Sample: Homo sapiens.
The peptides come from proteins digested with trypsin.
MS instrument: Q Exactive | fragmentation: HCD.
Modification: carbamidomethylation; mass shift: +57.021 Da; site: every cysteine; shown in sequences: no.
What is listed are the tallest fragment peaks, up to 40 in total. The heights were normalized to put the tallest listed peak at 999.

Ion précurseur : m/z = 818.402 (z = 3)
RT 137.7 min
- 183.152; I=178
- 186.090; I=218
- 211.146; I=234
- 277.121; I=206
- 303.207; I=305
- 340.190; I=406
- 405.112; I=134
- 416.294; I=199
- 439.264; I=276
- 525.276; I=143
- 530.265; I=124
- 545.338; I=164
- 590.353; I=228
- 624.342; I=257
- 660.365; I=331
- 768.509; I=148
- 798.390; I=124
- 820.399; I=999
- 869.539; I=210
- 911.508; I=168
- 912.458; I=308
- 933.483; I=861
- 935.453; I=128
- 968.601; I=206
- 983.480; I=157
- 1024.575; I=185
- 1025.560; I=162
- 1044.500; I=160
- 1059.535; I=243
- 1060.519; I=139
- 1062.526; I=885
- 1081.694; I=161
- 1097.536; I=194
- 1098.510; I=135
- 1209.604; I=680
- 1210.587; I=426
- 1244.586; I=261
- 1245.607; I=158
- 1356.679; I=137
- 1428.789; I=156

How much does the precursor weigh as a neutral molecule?
In daltons, 2452.184, from (m/z − 1.00728) × 3.

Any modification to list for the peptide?
The answer is no.

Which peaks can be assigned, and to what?
int PL-28 183.15, b2 186.09, int PL 211.15, int FE 277.12, y3 303.21, int PLE 340.19, int CDE 405.11, y4 416.29, int PLEV 439.26, b5 525.28, y5 545.34, b6 624.34, y6 660.37, y7 820.40, y8 933.48, b9 983.48, y9 1062.53, b10 1097.54, y10 1209.60, b11 1244.59, y11 1356.68

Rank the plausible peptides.
NAPLEVTEENFFEICDELGVK (99%)

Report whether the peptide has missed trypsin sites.
Zero.

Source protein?
Heterogeneous nuclear ribonucleoprotein L (HNRNPL, P14866), residues 507 to 527.

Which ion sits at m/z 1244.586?
The peak at m/z 1244.586 is b11: the first 11 residues (NAPLEVTEENF), charge 1+.